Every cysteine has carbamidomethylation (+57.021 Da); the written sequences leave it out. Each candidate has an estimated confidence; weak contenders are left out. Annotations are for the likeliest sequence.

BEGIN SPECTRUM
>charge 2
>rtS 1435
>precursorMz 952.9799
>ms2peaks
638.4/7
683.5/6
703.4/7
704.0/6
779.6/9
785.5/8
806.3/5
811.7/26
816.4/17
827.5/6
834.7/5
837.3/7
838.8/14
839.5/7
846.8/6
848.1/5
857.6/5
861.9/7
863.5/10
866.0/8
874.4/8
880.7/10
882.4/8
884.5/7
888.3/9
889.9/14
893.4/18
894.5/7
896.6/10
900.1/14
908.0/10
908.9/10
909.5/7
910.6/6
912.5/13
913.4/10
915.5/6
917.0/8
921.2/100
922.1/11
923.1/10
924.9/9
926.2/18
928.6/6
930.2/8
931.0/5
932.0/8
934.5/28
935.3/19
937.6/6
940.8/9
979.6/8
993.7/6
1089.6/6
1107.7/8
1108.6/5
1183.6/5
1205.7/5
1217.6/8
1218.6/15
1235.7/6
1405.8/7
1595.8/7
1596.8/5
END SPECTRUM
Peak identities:
y14²⁺ 811.7
y10-NH3 1218.6
y6 785.5
y9 1107.7
y8 979.6
y10-H2O 1217.6
y5 638.4
y12 1405.8
y12²⁺ 703.4
b9-NH3 909.5
b15 1595.8
y9-H2O 1089.6
y10 1235.7
b15 iso1 1596.8
y9 iso1 1108.6
Proposed sequence: ALVSEGIQQGHM[Oxidation]SLQYK
Est. probability: 99%
Mods: oxidation on M12
Chemical formula: C82H133N23O27S
Precursor error: -0.5 ppm
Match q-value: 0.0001
Stretches of unproven order: A1-V3, S4-E5, G6-I7, G10-H11, S13-Q15, Y16-K17

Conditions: Origin (species): Staphylococcus aureus. Conditions of this sample: genotype: srtA deletion; treatment: albumin bait; extract: albumin pull-down. Proteolytic enzyme: trypsin. MS2 spectra: CID, acquired on LTQ Orbitrap Elite. Fragment tolerance: 0.5 m/z.